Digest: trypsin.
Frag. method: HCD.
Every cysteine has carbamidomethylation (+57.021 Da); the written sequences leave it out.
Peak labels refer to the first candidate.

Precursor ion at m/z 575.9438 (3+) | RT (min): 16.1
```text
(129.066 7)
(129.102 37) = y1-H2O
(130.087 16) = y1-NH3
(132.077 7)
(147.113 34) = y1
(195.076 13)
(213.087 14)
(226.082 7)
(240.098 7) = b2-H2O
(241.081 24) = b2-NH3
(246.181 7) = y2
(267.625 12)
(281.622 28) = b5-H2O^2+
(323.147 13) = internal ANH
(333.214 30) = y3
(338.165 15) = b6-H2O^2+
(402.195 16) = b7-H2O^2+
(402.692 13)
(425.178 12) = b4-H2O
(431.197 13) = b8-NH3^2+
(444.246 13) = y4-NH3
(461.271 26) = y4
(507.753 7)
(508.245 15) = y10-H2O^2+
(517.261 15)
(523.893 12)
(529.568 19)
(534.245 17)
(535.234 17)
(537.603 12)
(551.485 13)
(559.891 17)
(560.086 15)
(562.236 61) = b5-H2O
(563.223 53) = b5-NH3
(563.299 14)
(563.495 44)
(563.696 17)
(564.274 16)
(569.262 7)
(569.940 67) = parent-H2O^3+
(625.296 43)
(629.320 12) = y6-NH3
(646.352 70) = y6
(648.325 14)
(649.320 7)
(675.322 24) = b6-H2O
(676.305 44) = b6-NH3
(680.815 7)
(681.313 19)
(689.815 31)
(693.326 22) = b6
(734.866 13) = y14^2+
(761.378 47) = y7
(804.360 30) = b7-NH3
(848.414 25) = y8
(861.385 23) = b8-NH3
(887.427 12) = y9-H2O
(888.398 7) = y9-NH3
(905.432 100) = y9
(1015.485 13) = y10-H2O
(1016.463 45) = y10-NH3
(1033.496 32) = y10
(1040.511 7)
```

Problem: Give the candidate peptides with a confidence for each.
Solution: QEANHLQGSDGQQSVK [near certain]